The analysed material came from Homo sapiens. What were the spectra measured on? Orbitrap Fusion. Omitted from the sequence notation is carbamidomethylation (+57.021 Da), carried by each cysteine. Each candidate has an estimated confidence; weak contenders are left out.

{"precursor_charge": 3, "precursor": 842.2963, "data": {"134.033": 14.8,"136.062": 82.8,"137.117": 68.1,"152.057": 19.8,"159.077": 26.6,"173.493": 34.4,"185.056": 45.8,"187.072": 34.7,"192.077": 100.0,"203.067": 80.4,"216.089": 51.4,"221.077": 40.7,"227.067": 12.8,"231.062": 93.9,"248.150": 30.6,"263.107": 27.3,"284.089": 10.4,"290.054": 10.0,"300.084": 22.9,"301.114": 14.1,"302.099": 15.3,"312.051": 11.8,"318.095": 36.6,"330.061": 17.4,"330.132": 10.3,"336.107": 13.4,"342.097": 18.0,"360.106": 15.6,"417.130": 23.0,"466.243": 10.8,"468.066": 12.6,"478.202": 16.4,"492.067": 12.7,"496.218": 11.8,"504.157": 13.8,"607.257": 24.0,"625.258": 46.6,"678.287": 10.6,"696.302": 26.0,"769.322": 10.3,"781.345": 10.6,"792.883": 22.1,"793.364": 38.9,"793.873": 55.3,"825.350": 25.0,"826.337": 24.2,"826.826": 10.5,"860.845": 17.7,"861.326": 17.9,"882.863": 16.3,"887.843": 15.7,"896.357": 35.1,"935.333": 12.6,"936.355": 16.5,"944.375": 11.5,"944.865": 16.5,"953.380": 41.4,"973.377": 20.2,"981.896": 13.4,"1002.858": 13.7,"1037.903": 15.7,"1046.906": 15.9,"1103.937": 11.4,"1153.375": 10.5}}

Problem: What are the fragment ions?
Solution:
y2+ +DS	221.077
y3+ +D	336.107
b2+ +DD	231.062
b3+ +E	360.106
b4+ +K(+8)	496.218
b5+ +E	625.258
b6+ +A	696.302
b7+ +E	825.350
b14++	826.337
y3-H2O+	318.095
y5-H2O+	504.157
b3-H2O+	342.097
b4-H2O+	478.202
b5-H2O+	607.257
b6-H2O+	678.287
b8-H2O+	936.355
b15-H3PO4++	860.845
b16-H3PO4++	896.357
b17-H3PO4++	953.380
b18-H3PO4++	981.896
b20-H3PO4++	1103.937
a2+	203.067
internal-GED-H2O	284.089
internal-NGE	301.114
internal-GED	302.099
internal-EAE	330.132
internal-GEDD	417.130
internal-EK(+8)EA	466.243
b14++ isotope	826.826

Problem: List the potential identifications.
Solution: DDEK(+8)EAEEGEDDR(+10)DS(ph)ANGEDDS (confident, 99%)

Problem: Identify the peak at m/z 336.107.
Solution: The annotation at m/z 336.107 is y3+, which stands for the last 3 residues (DDS), charge 1+.

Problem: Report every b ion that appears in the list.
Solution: b2, b3, b4, b5, b6, b7 and b14.